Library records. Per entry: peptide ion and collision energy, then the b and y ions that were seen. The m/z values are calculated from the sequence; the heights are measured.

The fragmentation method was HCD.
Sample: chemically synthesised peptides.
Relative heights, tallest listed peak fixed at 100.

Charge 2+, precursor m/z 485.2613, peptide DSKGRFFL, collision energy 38
- 639.361;100 y(5)
- 767.456;26 y(6)
- 132.102;19 y(1)
- 279.170;7 y(2)
- 384.232;6 y(6) 2+
- 427.748;6 y(7) 2+
- 691.352;5 b(6)
- 272.646;4 b(5) 2+
- 544.284;4 b(5)
- 582.340;4 y(4)
- 854.488;4 y(7)
- 203.066;3 b(2)
- 346.180;2 b(6) 2+
- 838.421;2 b(7)
- 426.239;1 y(3)

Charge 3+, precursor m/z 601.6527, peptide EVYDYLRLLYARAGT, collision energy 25
- 787.920;100 y(13) 2+
- 706.388;63 y(12) 2+
- 638.326;59 y(6)
- 648.875;45 y(11) 2+
- 567.343;33 y(10) 2+
- 510.801;19 y(9) 2+
- 229.118;18 b(2)
- 475.262;17 y(5)
- 319.666;10 y(6) 2+
- 751.410;5 y(7)
- 404.225;3 y(4)
- 864.494;3 y(8)
- 376.208;2 y(7) 2+
- 526.774;2 b(8) 2+
- 837.454;2 y(14) 2+
- 392.182;1 b(3)
- 1052.541;1 b(8)

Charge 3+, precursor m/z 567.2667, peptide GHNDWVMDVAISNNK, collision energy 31
- 646.352;100 y(6)
- 709.305;79 b(6)
- 462.231;77 y(4)
- 575.315;73 y(5)
- 955.373;61 b(8)
- 610.237;37 b(5)
- 860.447;32 y(8)
- 745.420;17 y(7)
- 375.199;16 y(3)
- 991.488;16 y(9)
- 478.190;15 b(8) 2+
- 261.156;14 y(2)
- 424.158;14 b(4)
- 840.346;13 b(7)
- 147.113;11 y(1)
- 1125.478;9 b(10)
- 1054.441;8 b(9)
- 305.622;6 b(5) 2+
- 195.088;5 b(2)
- 355.156;4 b(6) 2+
- 420.677;4 b(7) 2+
- 527.724;4 b(9) 2+
- 309.131;3 b(3)
- 663.301;3 b(12) 2+
- 288.161;2 y(5) 2+

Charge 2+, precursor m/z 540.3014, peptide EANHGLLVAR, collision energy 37
- 628.414;100 y(6)
- 383.240;36 y(7) 2+
- 175.119;25 y(1)
- 458.309;23 y(4)
- 571.393;21 y(5)
- 765.473;18 y(7)
- 345.224;12 y(3)
- 246.156;10 y(2)
- 440.262;7 y(8) 2+
- 879.516;7 y(8)
- 201.087;6 b(2)
- 509.210;4 b(5)
- 622.294;4 b(6)
- 452.189;3 b(4)
- 475.780;3 y(9) 2+
- 735.378;3 b(7)
- 315.130;2 b(3)

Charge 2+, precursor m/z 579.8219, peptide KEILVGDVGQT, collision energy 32
- 755.430;100 b(7)
- 583.381;70 b(5)
- 854.498;50 b(8)
- 484.313;36 b(4)
- 120.066;35 y(1)
- 371.229;34 b(3)
- 911.520;28 b(9)
- 258.145;21 b(2)
- 640.403;12 b(6)
- 1039.578;12 b(10)
- 248.124;10 y(2)
- 305.146;6 y(3)
- 675.331;6 y(7)
- 404.214;4 y(4)

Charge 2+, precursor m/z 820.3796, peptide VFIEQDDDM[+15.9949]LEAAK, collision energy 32
- 247.144;100 b(2)
- 1023.430;29 y(9)
- 1280.531;24 y(11)
- 1151.489;22 y(10)
- 147.113;15 y(1)
- 289.187;15 y(3)
- 218.150;13 y(2)
- 360.228;13 b(3)
- 1393.615;13 y(12)
- 418.230;12 y(4)
- 793.376;12 y(7)
- 678.349;11 y(6)
- 908.403;11 y(8)
- 489.271;9 b(4)
- 576.248;5 y(10) 2+
- 531.314;4 y(5)

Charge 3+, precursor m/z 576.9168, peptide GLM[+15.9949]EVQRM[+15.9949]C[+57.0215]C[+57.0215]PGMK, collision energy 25
- 779.819;100 y(12) 2+
- 706.301;65 y(11) 2+
- 592.246;27 y(9) 2+
- 641.780;22 y(10) 2+
- 171.113;16 b(2)
- 528.216;13 y(8) 2+
- 318.148;8 b(3)
- 447.191;6 b(4)
- 147.113;4 y(1)
- 415.713;4 b(7) 2+
- 546.259;4 b(5)
- 697.788;2 b(11) 2+

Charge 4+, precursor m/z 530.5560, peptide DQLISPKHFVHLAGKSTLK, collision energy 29
- 626.044;100 y(17) 3+
- 244.093;63 b(2)
- 550.654;61 y(15) 3+
- 588.349;57 y(16) 3+
- 147.113;26 y(1)
- 521.644;24 y(14) 3+
- 357.177;15 b(3)
- 669.388;15 y(12) 2+
- 704.430;15 y(7)
- 825.478;15 y(15) 2+
- 477.790;13 y(9) 2+
- 781.962;13 y(14) 2+
- 633.393;9 y(6)
- 515.284;7 b(14) 3+
- 817.514;7 y(8)
- 260.197;4 y(2)
- 409.261;4 y(8) 2+
- 446.594;4 y(12) 3+
- 489.293;4 y(13) 3+
- 527.324;4 y(10) 2+
- 600.859;4 y(11) 2+
- 651.851;4 b(11) 2+
- 658.370;2 b(18) 3+
- 733.436;2 y(13) 2+

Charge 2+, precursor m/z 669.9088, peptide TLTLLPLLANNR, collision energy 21
- 797.463;100 y(7)
- 542.355;25 b(5)
- 429.271;15 b(4)
- 910.547;10 y(8)
- 1124.679;8 y(10)
- 215.139;7 b(2)
- 587.326;7 y(5)
- 316.187;4 b(3)
- 474.242;4 y(4)
- 562.843;4 y(10) 2+
- 1023.631;4 y(9)
- 399.235;3 y(7) 2+
- 752.492;3 b(7)
- 865.576;2 b(8)

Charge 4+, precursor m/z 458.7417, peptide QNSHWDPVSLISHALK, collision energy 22
- 434.766;100 y(8) 2+
- 532.827;73 y(10) 2+
- 555.325;44 y(5)
- 355.554;40 y(10) 3+
- 668.409;34 y(6)
- 868.525;22 y(8)
- 384.657;16 b(6) 2+
- 530.619;15 y(14) 3+
- 334.708;14 y(6) 2+
- 568.634;14 y(15) 3+
- 391.250;10 y(7) 2+
- 484.300;10 y(9) 2+
- 526.233;10 b(9) 2+
- 590.340;10 y(11) 2+
- 468.293;9 y(4)
- 278.166;7 y(5) 2+
- 147.113;6 y(1)
- 331.234;5 y(3)
- 455.922;5 y(12) 3+
- 467.200;5 b(4)
- 433.183;4 b(7) 2+
- 482.717;4 b(8) 2+
- 683.380;4 y(12) 2+
- 768.306;4 b(6)
- 781.493;4 y(7)
- 260.197;3 y(2)
- 290.180;3 y(8) 3+
- 562.618;3 b(15) 3+
- 234.104;2 b(4) 2+
- 234.650;2 y(4) 2+
- 243.109;2 b(2)
- 393.896;2 y(11) 3+
- 501.609;2 y(13) 3+
- 524.923;2 b(14) 3+
- 582.775;2 b(10) 2+
- 967.594;2 y(9)
- 1051.459;2 b(9)
- 327.143;1 b(5) 2+
- 786.881;1 b(14) 2+
- 865.359;1 b(7)

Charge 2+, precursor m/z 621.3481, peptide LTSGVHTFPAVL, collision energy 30
- 1011.526;100 b(10)
- 231.170;31 y(2)
- 843.436;31 b(8)
- 132.102;25 y(1)
- 1110.594;17 b(11)
- 215.139;13 b(2)
- 506.267;12 b(10) 2+
- 696.367;11 b(7)
- 470.748;10 b(9) 2+
- 399.260;9 y(4)
- 1027.557;8 y(10)
- 595.320;6 b(6)
- 422.222;4 b(8) 2+
- 940.489;4 b(9)
- 1128.605;3 y(11)
- 555.801;2 b(11) 2+
- 546.329;1 y(5)
- 784.435;1 y(7)

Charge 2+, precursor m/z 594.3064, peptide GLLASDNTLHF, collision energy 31
- 904.416;100 y(8)
- 833.379;95 y(7)
- 284.197;71 b(3)
- 303.145;68 y(2)
- 171.113;46 b(2)
- 1017.500;24 y(9)
- 746.347;18 y(6)
- 631.320;15 y(5)
- 355.234;10 b(4)
- 416.229;9 y(3)
- 509.254;6 y(9) 2+
- 517.277;6 y(4)
- 452.712;3 y(8) 2+
- 166.086;2 y(1)
- 417.193;2 y(7) 2+
- 442.266;2 b(5)